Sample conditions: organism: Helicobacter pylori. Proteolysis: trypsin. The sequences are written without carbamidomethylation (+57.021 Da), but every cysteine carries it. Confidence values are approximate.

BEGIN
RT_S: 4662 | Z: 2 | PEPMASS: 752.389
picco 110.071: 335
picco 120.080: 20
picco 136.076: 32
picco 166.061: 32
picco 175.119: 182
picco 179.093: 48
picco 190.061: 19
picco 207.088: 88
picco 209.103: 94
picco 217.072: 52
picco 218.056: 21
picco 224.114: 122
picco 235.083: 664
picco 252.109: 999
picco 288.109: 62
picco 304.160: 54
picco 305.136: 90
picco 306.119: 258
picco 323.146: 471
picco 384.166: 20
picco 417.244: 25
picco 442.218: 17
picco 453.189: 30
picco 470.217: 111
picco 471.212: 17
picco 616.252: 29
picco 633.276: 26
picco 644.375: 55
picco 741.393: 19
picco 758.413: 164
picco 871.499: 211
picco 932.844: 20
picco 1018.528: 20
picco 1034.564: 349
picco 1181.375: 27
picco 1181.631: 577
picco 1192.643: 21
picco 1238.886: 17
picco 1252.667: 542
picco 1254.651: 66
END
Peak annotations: 175.12 is y1+, 304.16 is y2+, 417.24 is y3+, 644.38 is y5+, 758.41 is y6+, 871.50 is y7+, 1034.56 is y8+, 1181.63 is y9+, 1252.67 is y10+, 252.11 is b2+, 323.15 is b3+, 470.22 is b4+, 633.28 is b5+, 741.39 is y6-NH3+, 235.08 is b2-NH3+, 305.14 is b3-H2O+, 306.12 is b3-NH3+, 453.19 is b4-NH3+, 616.25 is b5-NH3+, 224.11 is a2+, 442.22 is a4+, 209.10 is int. HA, 110.07 is imm(H), 120.08 is imm(F), 136.08 is imm(Y)
Possible sequences:
- NHAFYLNNLIER	very high
Modified residues: none; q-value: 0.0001; Source protein: M3 family oligoendopeptidase (F7218_01730, A0A7K1NZH6); Species: Helicobacter pylori